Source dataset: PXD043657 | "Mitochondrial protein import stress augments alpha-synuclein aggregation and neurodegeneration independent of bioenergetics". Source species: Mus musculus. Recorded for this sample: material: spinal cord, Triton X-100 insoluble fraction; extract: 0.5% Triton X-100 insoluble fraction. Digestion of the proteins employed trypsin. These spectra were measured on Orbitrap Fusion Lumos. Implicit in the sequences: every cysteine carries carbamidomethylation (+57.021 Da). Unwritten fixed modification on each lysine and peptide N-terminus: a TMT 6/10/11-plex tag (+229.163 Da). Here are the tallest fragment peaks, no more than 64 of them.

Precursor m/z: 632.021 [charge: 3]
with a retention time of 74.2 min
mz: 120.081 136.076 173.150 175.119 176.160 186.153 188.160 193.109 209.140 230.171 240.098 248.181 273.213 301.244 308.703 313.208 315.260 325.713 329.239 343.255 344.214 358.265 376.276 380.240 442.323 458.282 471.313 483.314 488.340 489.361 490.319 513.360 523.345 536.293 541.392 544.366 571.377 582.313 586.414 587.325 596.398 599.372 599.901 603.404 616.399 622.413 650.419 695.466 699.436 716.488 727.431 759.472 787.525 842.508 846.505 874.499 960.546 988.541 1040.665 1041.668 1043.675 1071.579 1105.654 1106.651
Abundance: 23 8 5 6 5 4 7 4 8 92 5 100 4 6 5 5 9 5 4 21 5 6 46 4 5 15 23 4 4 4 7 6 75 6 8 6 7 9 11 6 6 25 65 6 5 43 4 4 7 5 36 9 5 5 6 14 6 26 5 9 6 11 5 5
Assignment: LQQQFNM(ox)HVFK
Confidence: near certain, 99%
PTMs: oxidation on M7; Formula: C81[13C]8H138N20[15N]2O21S; Bond coverage: 10 of 10; Taxon: Mus musculus; Neutral mass: 1893.041 Da; Residues whose order the peaks leave open: none
Marked peaks: 230.171: tag ion; 523.345: y2; 376.276: y1; 622.413: y3; 727.431: b4; 988.541: b6; 599.372: b3; 120.081: immonium F; 471.313: b2; 343.255: b1; 874.499: b5; 1071.579: b7-CH4SO; 759.472: y4; 315.260: a1; 571.377: a3; 699.436: a4; 846.505: a5; 960.546: a6; 358.265: y1-H2O; 842.508: y5-CH4SO; 380.240: y4^2+